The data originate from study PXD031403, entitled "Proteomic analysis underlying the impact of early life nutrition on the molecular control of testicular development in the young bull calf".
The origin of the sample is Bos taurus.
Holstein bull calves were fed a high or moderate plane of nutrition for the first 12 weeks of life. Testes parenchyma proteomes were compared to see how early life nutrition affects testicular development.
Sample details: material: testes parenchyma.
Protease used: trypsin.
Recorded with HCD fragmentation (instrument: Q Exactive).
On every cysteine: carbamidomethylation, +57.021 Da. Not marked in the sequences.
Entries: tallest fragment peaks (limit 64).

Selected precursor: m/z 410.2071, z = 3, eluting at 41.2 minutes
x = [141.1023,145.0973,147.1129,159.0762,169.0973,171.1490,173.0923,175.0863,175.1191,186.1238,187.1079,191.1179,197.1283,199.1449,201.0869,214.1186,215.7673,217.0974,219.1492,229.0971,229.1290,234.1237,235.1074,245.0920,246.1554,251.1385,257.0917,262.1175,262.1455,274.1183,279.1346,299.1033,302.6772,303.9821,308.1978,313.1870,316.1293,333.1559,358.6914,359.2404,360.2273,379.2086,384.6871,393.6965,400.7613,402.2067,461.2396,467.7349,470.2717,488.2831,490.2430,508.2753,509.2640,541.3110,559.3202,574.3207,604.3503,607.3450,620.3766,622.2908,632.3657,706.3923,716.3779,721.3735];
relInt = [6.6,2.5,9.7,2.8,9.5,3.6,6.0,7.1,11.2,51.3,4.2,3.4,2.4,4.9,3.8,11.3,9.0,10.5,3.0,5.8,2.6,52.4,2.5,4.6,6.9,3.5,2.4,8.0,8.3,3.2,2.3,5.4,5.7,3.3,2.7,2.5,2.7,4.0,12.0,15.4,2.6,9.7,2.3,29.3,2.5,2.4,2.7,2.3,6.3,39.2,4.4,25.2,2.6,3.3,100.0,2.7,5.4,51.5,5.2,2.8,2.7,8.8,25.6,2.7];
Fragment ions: 175.1191 is y1 +R; 379.2086 is y3 +GF; 622.2908 is b5; 721.3735 is b6 +V; 490.2430 is b4-H2O
ID: EHQINVEGFR
Probability correct: 80%
Other contenders: none found
Measured neutral mass: 1227.599 Da
Likely co-fragmented peptide: NFAELAR [z=2] - 246.1554 is y2; 262.1175 is b2; 333.1559 is b3; 359.2404 is y3; 488.2831 is y4; 559.3202 is y5; 706.3923 is y6